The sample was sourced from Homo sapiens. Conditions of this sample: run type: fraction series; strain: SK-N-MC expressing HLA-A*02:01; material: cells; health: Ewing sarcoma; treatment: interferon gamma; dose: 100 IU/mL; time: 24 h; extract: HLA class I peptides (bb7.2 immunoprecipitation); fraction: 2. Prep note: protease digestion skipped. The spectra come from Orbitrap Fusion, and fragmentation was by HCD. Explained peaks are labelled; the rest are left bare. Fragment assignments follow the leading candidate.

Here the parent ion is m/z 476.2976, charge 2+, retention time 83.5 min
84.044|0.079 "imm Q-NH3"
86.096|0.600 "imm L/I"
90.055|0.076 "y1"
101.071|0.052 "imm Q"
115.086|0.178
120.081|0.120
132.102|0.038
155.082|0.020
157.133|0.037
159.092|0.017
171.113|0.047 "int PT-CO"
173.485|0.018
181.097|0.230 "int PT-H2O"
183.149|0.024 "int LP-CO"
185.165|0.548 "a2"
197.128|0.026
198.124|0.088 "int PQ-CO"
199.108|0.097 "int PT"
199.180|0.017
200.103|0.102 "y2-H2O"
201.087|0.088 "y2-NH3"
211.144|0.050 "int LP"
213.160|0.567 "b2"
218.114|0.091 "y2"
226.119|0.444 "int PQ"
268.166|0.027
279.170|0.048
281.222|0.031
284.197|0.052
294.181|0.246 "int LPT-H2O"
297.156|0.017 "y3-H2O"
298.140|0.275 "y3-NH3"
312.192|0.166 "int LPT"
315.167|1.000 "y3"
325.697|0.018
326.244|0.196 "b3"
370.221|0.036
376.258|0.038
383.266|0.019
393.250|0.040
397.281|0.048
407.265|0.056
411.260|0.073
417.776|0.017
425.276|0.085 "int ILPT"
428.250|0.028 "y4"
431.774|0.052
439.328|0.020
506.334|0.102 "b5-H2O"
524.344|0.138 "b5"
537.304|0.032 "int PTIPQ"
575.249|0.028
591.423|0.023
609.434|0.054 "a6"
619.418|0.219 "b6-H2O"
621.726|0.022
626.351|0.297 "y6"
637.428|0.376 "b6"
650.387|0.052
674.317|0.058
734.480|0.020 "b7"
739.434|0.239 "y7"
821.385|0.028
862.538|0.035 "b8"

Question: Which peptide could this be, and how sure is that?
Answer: VILPTIPQA [confident, 99%]

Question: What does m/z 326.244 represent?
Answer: That peak, m/z 326.244, is b3: the first 3 residues (VIL), charge 1+.